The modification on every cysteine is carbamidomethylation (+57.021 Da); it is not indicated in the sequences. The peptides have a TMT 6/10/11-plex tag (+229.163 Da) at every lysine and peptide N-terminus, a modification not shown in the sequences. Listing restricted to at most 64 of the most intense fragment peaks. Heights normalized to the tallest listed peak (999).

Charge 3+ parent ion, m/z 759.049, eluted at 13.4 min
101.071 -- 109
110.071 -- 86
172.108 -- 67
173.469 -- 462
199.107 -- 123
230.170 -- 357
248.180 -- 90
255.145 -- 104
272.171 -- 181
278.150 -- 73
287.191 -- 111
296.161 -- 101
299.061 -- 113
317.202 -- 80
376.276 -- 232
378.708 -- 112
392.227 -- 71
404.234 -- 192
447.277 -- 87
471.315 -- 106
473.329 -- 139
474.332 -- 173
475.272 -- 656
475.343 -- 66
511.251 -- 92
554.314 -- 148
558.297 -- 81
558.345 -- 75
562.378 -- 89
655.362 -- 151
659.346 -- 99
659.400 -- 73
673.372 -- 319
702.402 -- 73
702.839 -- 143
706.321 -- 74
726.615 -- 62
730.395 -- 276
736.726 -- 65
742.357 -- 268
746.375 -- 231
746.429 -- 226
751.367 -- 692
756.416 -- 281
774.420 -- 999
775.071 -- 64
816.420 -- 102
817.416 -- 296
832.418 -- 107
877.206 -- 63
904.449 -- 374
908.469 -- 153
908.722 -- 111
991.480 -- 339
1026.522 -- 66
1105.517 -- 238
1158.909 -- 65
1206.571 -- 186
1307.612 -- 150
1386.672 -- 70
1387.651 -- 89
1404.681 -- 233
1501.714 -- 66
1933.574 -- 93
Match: SSAPTTPPTTNSSASTSQAPR - 99%
Formula: C90[13C]4H156N27[15N]O37 | Calculated mass: 2274.1291 Da | Intensity explained: 68% | Bond coverage: 17 of 20 | Source protein: Uncharacterized protein (CTHT_0008100, G0RZY8) | Position in protein: 123-143 | Species: Chaetomium thermophilum | Observed mass: 2274.125 Da | Stretches of unproven order: P4-T5, S17-Q18, P20-R21
Labelled peaks: 101.071: immonium Q | 172.108: y(3)++ | 199.107: internal PT | 230.170: intact tag | 255.145: y(2)-NH3 | 272.171: y(2) | 278.150: internal TPP-H2O | 296.161: internal TPP | 317.202: b(1) | 404.234: b(2) | 447.277: a(3) | 475.272: b(3) | 511.251: internal PPTTN | 554.314: b(4)-H2O | 558.297: y(5) | 655.362: b(5)-H2O | 659.346: y(6) | 673.372: b(5) | 702.839: y(14)++ | 742.357: y(15)-H2O++ | 746.375: y(7) | 746.429: a(6) | 751.367: y(15)++ | 774.420: b(6) | 817.416: y(8) | 904.449: y(9) | 991.480: y(10) | 1105.517: y(11) | 1206.571: y(12) | 1307.612: y(13) | 1386.672: y(14)-H2O | 1387.651: y(14)-NH3 | 1404.681: y(14) | 1501.714: y(15)

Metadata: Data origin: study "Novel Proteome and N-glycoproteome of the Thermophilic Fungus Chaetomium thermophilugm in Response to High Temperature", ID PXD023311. The sample was taken from Thermochaetoides thermophila. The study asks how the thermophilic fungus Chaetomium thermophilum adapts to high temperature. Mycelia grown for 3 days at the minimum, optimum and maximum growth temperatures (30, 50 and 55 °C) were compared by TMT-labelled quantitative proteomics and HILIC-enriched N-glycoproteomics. Conditions of this sample: strain: CGMCC 3.17990; material: mycelium; medium: CCM medium; time: 3 days growth; temperature: 30, 50 and 55 °C mixed in one TMT set; fraction: 4. Digestion protease: trypsin. Fragmentation by HCD; spectra measured on Q Exactive Plus.